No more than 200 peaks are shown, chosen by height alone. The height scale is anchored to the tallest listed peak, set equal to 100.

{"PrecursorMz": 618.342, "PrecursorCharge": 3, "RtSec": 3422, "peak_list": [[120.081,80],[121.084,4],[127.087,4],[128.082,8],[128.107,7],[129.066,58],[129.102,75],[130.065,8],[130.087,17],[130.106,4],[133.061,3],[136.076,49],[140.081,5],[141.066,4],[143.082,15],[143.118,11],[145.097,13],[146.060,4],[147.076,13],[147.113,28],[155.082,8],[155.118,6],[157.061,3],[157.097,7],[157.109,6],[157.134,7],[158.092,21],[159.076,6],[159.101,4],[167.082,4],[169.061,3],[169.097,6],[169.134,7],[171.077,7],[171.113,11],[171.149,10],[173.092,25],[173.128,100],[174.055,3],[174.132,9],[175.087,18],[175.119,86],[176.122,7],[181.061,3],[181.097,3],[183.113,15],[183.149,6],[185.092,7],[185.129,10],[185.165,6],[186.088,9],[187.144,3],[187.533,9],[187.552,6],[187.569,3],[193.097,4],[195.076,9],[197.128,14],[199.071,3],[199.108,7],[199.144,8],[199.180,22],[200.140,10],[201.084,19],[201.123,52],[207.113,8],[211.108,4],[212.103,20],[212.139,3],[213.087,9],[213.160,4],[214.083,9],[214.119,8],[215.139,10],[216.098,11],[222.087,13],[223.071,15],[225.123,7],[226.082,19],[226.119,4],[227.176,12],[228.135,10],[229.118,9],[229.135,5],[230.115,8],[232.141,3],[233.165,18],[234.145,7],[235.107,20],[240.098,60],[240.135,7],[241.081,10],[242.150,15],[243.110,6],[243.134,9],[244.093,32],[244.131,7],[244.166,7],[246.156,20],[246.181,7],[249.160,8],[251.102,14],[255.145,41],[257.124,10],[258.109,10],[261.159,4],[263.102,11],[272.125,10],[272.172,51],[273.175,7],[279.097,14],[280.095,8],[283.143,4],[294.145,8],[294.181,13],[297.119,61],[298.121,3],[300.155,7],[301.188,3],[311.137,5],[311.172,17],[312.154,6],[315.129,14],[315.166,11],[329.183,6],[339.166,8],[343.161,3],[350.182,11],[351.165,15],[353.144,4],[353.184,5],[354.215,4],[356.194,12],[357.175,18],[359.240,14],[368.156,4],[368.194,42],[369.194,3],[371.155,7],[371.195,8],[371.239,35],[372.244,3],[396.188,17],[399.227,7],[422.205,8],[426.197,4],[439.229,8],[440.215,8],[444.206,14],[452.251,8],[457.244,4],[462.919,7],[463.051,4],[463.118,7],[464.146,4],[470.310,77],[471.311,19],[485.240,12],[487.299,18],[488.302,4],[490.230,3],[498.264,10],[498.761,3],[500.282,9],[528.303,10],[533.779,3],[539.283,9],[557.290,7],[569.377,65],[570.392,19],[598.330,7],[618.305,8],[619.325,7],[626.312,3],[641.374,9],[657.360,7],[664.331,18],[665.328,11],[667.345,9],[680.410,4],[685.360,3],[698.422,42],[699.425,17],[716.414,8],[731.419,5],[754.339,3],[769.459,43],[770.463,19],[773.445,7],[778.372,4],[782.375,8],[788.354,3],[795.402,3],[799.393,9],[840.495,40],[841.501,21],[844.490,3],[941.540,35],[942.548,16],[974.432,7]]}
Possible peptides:
1. TVNELQNLTAAEVVVPR (secure, 99%)
PTMs: none; Elemental formula: C80H137N23O27; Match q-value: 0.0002; Species: Homo sapiens; Stretches of unproven order: T1-V2
Fragment assignments:
y1 +R: 175.119
y2 +P: 272.172
y3 +V: 371.239
y4 +V: 470.310
y5 +V: 569.377
y6 +E: 698.422
y7 +A: 769.459
y8 +A: 840.495
y9 +T: 941.540
b2 +TV: 201.123
b3 +N: 315.166
b4 +E: 444.206
b5 +L: 557.290
b6 +Q: 685.360
b7 +N: 799.393
y1-H2O: 157.109
y1-NH3: 158.092
y2-NH3: 255.145
y3-NH3: 354.215
y6-H2O: 680.410
b2-H2O: 183.113
b4-H2O: 426.197
b5-H2O: 539.283
b6-H2O: 667.345
b7-NH3: 782.375
a2: 173.128
a6: 657.360
internal TAA-H2O: 226.119
internal TAA: 244.131
internal AAE: 272.125
internal AEV: 300.155
internal NLT-H2O: 311.172
internal NLT: 329.183
internal NEL-H2O: 339.166
internal VNE: 343.161
internal ELQ-H2O: 353.184
internal LQN: 356.194
internal NEL: 357.175
internal ELQ: 371.195
internal AEVV: 399.227
internal QNLT: 457.244
a2 isotope: 174.132
y1 isotope: 176.122
y2 isotope: 273.175
y3 isotope: 372.244
y4 isotope: 471.311
y6 isotope: 699.425
y7 isotope: 770.463
y8 isotope: 841.501
y9 isotope: 942.548

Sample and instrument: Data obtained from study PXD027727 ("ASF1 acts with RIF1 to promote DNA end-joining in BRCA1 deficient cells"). organism=Homo sapiens. Recorded for this sample: strain: HEK293T; material: cells; genotype: overexpression of SFB-tagged ASF1B; treatment: bait: SFB-ASF1B; extract: tandem affinity purification. Digestion was done with trypsin. Fragmentation by HCD; spectra measured on Q Exactive HF.